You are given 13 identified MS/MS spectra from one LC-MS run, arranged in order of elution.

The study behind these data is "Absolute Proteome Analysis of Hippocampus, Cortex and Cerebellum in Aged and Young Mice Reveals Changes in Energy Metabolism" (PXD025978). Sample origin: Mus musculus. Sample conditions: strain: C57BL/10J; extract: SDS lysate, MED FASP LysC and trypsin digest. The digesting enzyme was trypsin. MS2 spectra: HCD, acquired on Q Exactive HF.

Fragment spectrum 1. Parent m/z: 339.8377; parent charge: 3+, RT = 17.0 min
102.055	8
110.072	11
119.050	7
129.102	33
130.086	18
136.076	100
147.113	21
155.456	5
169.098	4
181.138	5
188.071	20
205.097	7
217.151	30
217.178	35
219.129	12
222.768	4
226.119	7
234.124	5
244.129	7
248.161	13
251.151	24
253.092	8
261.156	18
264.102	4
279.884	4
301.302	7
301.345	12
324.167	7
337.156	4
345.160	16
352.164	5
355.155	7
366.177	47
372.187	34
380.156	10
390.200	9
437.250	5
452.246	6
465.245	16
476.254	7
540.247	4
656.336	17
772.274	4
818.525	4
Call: LHDVYENK, very strong
Identified fragments: 147.113 (y1), 261.156 (y2), 390.200 (y3), 251.151 (b2), 366.177 (b3), 465.245 (b4), 129.102 (y1-H2O), 130.086 (y1-NH3), 244.129 (y2-NH3), 372.187 (y3-H2O), 437.250 (a4), 253.092 (HD internal), 352.164 (HDV internal), 102.055 (imm E), 110.072 (imm H), 136.076 (imm Y)

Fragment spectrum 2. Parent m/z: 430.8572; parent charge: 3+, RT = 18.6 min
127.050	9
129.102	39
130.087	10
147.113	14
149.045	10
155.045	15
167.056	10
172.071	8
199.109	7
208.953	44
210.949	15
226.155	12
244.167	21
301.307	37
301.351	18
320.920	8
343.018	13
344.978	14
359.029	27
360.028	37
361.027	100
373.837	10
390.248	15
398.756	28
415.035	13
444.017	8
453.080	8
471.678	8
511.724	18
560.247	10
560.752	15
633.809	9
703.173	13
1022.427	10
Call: GNPPECGMDSRK, strong
Identified fragments: 147.113 (y1), 390.248 (y3), 1022.427 (y9), 511.724 (y9 2+), 560.247 (y10 2+), 373.837 (y10 3+), 172.071 (b2), 129.102 (y1-H2O), 130.087 (y1-NH3), 155.045 (b2-NH3)

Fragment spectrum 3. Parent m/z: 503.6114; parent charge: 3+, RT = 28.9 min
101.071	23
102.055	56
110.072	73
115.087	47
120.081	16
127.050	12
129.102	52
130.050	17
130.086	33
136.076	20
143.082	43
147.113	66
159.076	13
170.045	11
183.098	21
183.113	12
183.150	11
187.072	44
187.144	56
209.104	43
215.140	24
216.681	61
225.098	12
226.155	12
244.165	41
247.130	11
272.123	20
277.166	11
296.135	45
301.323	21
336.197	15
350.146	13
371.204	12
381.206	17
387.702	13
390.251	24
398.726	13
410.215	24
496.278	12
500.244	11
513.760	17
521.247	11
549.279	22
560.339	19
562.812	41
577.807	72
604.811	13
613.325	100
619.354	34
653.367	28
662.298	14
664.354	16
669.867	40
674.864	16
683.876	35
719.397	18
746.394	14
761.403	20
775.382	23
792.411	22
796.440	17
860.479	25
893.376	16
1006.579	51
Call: AAELGARAAVVESHK, very strong
Species: Mus musculus
Identified fragments: 147.113 (y1), 371.204 (y3), 500.244 (y4), 562.812 (y11 2+), 619.354 (y12 2+), 683.876 (y13 2+), 719.397 (y14 2+), 143.082 (b2), 272.123 (b3), 613.325 (b13 2+), 129.102 (y1-H2O), 130.086 (y1-NH3), 674.864 (y13-H2O 2+), 604.811 (b13-NH3 2+), 115.087 (a2), 102.055 (imm E), 110.072 (imm H)
Likely co-fragmented peptide: AHSPQGEGEIPLHRGEAVK (4+, m/z 503.76): 209.104 (b2), 296.135 (b3), 521.247 (b5), 796.440 (y7), 893.376 (b9), 1006.579 (y9)

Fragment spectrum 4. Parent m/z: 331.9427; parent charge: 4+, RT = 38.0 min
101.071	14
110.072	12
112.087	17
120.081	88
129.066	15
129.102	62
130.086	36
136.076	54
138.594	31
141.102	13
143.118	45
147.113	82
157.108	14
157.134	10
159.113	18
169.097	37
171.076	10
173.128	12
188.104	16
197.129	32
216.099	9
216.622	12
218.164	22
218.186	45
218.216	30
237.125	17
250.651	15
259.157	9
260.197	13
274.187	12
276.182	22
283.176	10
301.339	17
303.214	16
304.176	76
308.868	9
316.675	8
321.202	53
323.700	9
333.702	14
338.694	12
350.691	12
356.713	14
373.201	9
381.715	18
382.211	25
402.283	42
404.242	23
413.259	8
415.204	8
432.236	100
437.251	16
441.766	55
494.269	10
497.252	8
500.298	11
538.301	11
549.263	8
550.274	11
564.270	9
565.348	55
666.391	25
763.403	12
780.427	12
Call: RFQINTYVRK, very strong
Species: Mus musculus
Identified fragments: 147.113 (y1), 303.214 (y2), 402.283 (y3), 565.348 (y4), 283.176 (y4 2+), 666.391 (y5), 333.702 (y5 2+), 304.176 (b2), 432.236 (b3), 216.622 (b3 2+), 129.102 (y1-H2O), 130.086 (y1-NH3), 763.403 (y6-NH3), 381.715 (y6-H2O 2+), 382.211 (y6-NH3 2+), 415.204 (b3-NH3), 276.182 (a2), 404.242 (a3), 188.104 (NT-CO internal), 216.099 (NT internal), 101.071 (imm Q), 112.087 (imm R-NH3), 120.081 (imm F), 136.076 (imm Y)

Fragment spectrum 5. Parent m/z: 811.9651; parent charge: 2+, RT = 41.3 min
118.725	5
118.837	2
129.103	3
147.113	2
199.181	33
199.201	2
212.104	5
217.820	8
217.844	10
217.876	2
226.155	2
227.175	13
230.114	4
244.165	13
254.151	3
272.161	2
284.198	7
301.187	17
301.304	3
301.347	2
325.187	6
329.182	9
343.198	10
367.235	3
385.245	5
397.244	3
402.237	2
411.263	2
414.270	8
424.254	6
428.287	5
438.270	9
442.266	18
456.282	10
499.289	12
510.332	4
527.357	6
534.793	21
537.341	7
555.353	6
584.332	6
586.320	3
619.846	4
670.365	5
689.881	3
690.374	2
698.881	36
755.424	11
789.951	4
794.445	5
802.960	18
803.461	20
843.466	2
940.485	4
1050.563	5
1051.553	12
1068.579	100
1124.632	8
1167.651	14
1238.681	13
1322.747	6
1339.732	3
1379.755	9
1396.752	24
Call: LIGTAVPQRTSPTGPK, very strong
Species: Mus musculus
Identified fragments: 147.113 (y1), 244.165 (y2), 301.187 (y3), 402.237 (y4), 499.289 (y5), 586.320 (y6), 843.466 (y8), 1068.579 (y10), 534.793 (y10 2+), 1167.651 (y11), 584.332 (y11 2+), 1238.681 (y12), 619.846 (y12 2+), 1339.732 (y13), 670.365 (y13 2+), 1396.752 (y14), 698.881 (y14 2+), 755.424 (y15 2+), 227.175 (b2), 284.198 (b3), 385.245 (b4), 456.282 (b5), 555.353 (b6), 1124.632 (b11), 1322.747 (b13), 1379.755 (b14), 129.103 (y1-H2O), 226.155 (y2-H2O), 1050.563 (y10-H2O), 1051.553 (y10-NH3), 689.881 (y14-H2O 2+), 367.235 (b4-H2O), 438.270 (b5-H2O), 537.341 (b6-H2O), 199.181 (a2), 428.287 (a5), 527.357 (a6), 802.960 (parent-H2O 2+), 803.461 (parent-NH3 2+), 212.104 (GTA-H2O internal), 230.114 (GTA internal), 254.151 (IGT-H2O internal), 272.161 (IGT internal), 325.187 (VPQ internal), 329.182 (GTAV internal), 343.198 (IGTA internal)

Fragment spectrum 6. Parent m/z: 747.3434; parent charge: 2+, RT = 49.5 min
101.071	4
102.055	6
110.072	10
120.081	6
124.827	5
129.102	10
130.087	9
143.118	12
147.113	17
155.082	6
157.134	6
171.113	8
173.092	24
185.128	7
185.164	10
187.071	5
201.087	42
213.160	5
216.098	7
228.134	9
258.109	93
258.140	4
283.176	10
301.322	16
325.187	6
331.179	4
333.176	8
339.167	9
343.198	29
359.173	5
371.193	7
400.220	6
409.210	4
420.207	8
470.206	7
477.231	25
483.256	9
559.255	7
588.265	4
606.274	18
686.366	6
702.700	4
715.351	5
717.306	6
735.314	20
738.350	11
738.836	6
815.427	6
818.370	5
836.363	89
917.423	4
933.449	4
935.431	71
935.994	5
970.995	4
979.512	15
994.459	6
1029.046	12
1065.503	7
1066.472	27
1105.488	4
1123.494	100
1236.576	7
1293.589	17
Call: AEGLGMVTEEGSGEK, very strong
Species: Mus musculus
Identified fragments: 147.113 (y1), 333.176 (y3), 420.207 (y4), 477.231 (y5), 606.274 (y6), 735.314 (y7), 836.363 (y8), 935.431 (y9), 1066.472 (y10), 1123.494 (y11), 1236.576 (y12), 1293.589 (y13), 201.087 (b2), 258.109 (b3), 371.193 (b4), 559.255 (b6), 129.102 (y1-H2O), 130.087 (y1-NH3), 588.265 (y6-H2O), 717.306 (y7-H2O), 917.423 (y9-H2O), 1105.488 (y11-H2O), 173.092 (a2), 343.198 (a4), 738.836 (parent-NH3 2+), 143.118 (GL-CO internal), 171.113 (GL internal), 187.071 (EG internal), 228.134 (GLG internal), 359.173 (GLGM internal), 102.055 (imm E)

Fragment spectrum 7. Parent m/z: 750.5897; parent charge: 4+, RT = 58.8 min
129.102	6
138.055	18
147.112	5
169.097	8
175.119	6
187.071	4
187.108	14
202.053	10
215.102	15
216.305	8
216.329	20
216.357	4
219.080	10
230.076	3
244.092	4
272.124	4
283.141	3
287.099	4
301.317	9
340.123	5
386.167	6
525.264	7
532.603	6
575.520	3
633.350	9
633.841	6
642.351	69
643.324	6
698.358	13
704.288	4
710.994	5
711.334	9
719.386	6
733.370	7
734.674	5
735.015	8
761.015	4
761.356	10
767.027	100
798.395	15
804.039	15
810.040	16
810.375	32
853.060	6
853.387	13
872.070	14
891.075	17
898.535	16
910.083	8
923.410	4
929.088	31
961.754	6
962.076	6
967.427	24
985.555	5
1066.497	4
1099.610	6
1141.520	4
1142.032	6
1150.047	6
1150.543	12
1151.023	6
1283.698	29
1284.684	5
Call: VDGGGGEEPAGSFEDAEGPRRQYGFMQR, strong
Species: Mus musculus
Identified fragments: 175.119 (y1), 698.358 (y11 2+), 798.395 (y13 2+), 532.603 (y13 3+), 710.994 (y18 3+), 734.674 (y19 3+), 1150.047 (y20 2+), 767.027 (y20 3+), 810.040 (y21 3+), 853.060 (y22 3+), 872.070 (y23 3+), 891.075 (y24 3+), 910.083 (y25 3+), 929.088 (y26 3+), 967.427 (y27 3+), 215.102 (b2), 272.124 (b3), 386.167 (b5), 1141.520 (y20-NH3 2+), 187.108 (a2), 169.097 (PA internal), 187.071 (GE internal), 230.076 (DGG internal), 244.092 (GGE internal), 287.099 (DGGG internal), 711.334 (y18 3+ 13C), 735.015 (y19 3+ 13C), 810.375 (y21 3+ 13C), 1150.543 (y20 2+ 13C)

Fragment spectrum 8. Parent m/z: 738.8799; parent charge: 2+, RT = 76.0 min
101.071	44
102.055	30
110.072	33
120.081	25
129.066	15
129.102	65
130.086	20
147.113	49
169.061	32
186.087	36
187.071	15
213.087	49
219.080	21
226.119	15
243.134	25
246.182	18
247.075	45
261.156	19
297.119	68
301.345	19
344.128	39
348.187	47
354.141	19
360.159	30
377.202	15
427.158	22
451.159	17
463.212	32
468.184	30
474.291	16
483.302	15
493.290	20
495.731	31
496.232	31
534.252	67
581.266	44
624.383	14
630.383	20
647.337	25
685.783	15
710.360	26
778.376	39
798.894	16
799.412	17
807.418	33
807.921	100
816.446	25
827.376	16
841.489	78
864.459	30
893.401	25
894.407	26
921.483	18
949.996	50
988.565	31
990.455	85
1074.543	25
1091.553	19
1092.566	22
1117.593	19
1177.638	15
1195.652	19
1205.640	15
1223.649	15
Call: DMLEFPAQELRK, strong
Species: Mus musculus
Identified fragments: 147.113 (y1), 841.489 (y7), 988.565 (y8), 1117.593 (y9), 247.075 (b2), 360.159 (b3), 129.102 (y1-H2O), 130.086 (y1-NH3), 219.080 (a2), 101.071 (imm Q), 102.055 (imm E), 120.081 (imm F)
Likely co-fragmented peptide: EGQGNLPVRGTIPDMIADSNK (3+, m/z 738.04): 187.071 (b2), 261.156 (y2), 348.187 (y3), 463.212 (y4), 534.252 (y5), 647.337 (y6), 778.376 (y7), 893.401 (y8), 990.455 (y9)

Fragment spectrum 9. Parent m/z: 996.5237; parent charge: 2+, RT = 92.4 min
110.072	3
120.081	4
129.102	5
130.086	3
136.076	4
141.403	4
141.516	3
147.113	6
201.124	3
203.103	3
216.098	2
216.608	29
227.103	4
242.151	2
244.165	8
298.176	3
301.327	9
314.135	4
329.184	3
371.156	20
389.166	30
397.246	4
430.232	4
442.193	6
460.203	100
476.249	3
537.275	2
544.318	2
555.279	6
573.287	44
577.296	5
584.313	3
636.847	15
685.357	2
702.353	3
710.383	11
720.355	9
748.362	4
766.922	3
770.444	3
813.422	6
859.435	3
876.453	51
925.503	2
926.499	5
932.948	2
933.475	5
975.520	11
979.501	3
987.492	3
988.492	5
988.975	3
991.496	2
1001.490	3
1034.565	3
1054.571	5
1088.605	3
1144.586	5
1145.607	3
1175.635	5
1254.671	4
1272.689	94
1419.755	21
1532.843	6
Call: (ac)-TTSGALFPSLVPGSRGSSTK, strong
Identified fragments: 147.113 (y1), 876.453 (y9), 975.520 (y10), 1088.605 (y11), 1175.635 (y12), 1272.689 (y13), 636.847 (y13 2+), 1419.755 (y14), 710.383 (y14 2+), 1532.843 (y15), 766.922 (y15 2+), 389.166 (b4), 460.203 (b5), 573.287 (b6), 720.355 (b7), 129.102 (y1-H2O), 130.086 (y1-NH3), 1254.671 (y13-H2O), 227.103 (b2-H2O), 314.135 (b3-H2O), 371.156 (b4-H2O), 442.193 (b5-H2O), 555.279 (b6-H2O), 201.124 (SL internal), 216.098 (SGA internal), 242.151 (GAL internal), 298.176 (PSL internal), 329.184 (SGAL internal), 397.246 (PSLV internal), 120.081 (imm F)

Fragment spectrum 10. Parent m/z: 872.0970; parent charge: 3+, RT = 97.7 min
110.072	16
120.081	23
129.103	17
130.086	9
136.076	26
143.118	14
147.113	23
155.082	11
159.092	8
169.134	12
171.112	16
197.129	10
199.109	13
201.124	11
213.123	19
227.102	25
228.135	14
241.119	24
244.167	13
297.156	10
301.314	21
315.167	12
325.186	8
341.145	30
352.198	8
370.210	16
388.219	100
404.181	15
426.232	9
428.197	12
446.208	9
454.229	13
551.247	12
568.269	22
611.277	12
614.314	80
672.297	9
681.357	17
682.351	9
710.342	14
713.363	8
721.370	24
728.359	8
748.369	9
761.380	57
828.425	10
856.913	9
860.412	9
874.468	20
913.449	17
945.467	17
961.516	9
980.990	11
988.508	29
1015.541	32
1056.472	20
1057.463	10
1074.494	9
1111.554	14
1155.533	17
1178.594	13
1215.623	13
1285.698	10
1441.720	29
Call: AVGSMPTAGSAGSVPENLNLFPEPGSK, very strong
Species: Mus musculus
Identified fragments: 147.113 (y1), 388.219 (y4), 614.314 (y6), 761.380 (y7), 874.468 (y8), 988.508 (y9), 1215.623 (y11), 1441.720 (y13), 721.370 (y13 2+), 171.112 (b2), 228.135 (b3), 315.167 (b4), 446.208 (b5), 1074.494 (b13), 129.103 (y1-H2O), 130.086 (y1-NH3), 370.210 (y4-H2O), 913.449 (y18-NH3 2+), 297.156 (b4-H2O), 428.197 (b5-H2O), 1056.472 (b13-H2O), 1155.533 (b14-H2O), 143.118 (a2), 155.082 (PG internal), 169.134 (VP-CO internal), 197.129 (VP internal), 199.109 (PT internal), 227.102 (PE internal), 341.145 (PEN internal), 454.229 (PENL internal), 568.269 (PENLN internal), 681.357 (PENLNL internal), 120.081 (imm F)

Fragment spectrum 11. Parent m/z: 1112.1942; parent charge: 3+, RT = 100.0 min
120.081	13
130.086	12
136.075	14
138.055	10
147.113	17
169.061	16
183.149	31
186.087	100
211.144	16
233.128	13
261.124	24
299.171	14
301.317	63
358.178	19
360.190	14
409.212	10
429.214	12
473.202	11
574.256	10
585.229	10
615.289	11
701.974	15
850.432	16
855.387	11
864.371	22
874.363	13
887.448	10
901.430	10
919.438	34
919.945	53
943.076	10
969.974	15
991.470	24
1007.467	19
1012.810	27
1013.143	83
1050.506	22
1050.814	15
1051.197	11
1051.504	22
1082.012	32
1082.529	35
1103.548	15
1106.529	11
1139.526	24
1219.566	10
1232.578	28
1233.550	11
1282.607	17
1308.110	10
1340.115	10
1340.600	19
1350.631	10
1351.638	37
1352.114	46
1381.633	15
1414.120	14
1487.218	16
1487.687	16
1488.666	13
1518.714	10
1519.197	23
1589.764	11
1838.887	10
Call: ANIPIM(ox)DTGENPEVPFPRDM(ox)IDLEANFEK, strong
Species: Mus musculus
Identified fragments: 147.113 (y1), 850.432 (y7), 1340.600 (y11), 919.438 (y15 2+), 1082.012 (y18 2+), 1282.607 (y22 2+), 1340.115 (y23 2+), 1518.714 (y26 2+), 1012.810 (y26 3+), 186.087 (b2), 299.171 (b3), 1838.887 (b17), 130.086 (y1-NH3), 887.448 (y15-CH4SO 2+), 1308.110 (y23-CH4SO 2+), 169.061 (b2-NH3), 855.387 (b8-NH3), 1106.529 (parent-NH3 3+), 358.178 (PIM(ox) internal), 574.256 (PIM(ox)DT internal), 120.081 (imm F), 919.945 (y15 2+ 13C), 1013.143 (y26 3+ 13C)

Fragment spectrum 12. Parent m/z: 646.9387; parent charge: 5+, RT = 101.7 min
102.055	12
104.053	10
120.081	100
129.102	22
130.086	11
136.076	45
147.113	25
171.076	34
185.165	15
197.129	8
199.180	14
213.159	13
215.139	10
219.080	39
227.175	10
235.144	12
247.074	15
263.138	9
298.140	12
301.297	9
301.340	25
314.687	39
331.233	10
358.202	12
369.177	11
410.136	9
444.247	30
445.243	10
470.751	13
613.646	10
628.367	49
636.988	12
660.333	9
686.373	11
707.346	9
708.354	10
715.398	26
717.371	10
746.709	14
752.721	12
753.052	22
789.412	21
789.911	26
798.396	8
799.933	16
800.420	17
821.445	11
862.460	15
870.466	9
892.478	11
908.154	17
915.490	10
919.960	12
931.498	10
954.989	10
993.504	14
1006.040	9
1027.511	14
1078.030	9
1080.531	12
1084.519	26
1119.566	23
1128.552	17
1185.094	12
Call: DMYVNTIGHREAERALQLGTLFSPAEALK, strong
Species: Mus musculus
Identified fragments: 147.113 (y1), 331.233 (y3), 628.367 (y6), 314.687 (y6 2+), 715.398 (y7), 358.202 (y7 2+), 862.460 (y8), 908.154 (y25 3+), 247.074 (b2), 410.136 (b3), 1078.030 (b19 2+), 1128.552 (b20 2+), 752.721 (b20 3+), 1185.094 (b21 2+), 129.102 (y1-H2O), 130.086 (y1-NH3), 919.960 (b16-H2O 2+), 1119.566 (b20-H2O 2+), 219.080 (a2), 197.129 (TI-H2O internal), 215.139 (TI internal), 235.144 (YV-CO internal), 263.138 (YV internal), 298.140 (PAE internal), 369.177 (PAEA internal), 445.243 (LFSP internal), 102.055 (imm E), 104.053 (imm M), 120.081 (imm F), 136.076 (imm Y), 753.052 (b20 3+ 13C)

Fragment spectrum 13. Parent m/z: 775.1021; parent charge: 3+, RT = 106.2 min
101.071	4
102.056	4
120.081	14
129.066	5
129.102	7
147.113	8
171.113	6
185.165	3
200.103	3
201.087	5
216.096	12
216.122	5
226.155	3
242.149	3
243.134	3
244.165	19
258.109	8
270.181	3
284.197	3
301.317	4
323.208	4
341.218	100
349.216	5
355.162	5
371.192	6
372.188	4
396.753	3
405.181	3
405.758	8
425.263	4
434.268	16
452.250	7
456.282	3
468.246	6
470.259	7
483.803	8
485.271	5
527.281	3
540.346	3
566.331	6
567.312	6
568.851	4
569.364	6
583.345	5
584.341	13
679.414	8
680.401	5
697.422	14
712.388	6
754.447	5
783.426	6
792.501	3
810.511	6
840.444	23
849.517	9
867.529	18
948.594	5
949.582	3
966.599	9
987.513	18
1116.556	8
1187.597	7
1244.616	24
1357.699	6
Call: QATAIVLLGVIGAEFGAEIEPPK, very strong
Species: Mus musculus
Identified fragments: 147.113 (y1), 244.165 (y2), 341.218 (y3), 171.113 (y3 2+), 470.259 (y4), 583.345 (y5), 712.388 (y6), 783.426 (y7), 840.444 (y8), 987.513 (y9), 1116.556 (y10), 1187.597 (y11), 1244.616 (y12), 1357.699 (y13), 200.103 (b2), 372.188 (b4), 485.271 (b5), 584.341 (b6), 697.422 (b7), 810.511 (b8), 867.529 (b9), 966.599 (b10), 129.102 (y1-H2O), 226.155 (y2-H2O), 323.208 (y3-H2O), 452.250 (y4-H2O), 355.162 (b4-NH3), 468.246 (b5-NH3), 566.331 (b6-H2O), 567.312 (b6-NH3), 679.414 (b7-H2O), 680.401 (b7-NH3), 792.501 (b8-H2O), 849.517 (b9-H2O), 948.594 (b10-H2O), 101.071 (a1), 129.066 (GA internal), 201.087 (AE internal), 242.149 (IGA internal), 243.134 (EI internal), 258.109 (GAE internal), 270.181 (LGV internal), 284.197 (AIV internal), 371.192 (IGAE internal), 102.056 (imm E), 120.081 (imm F)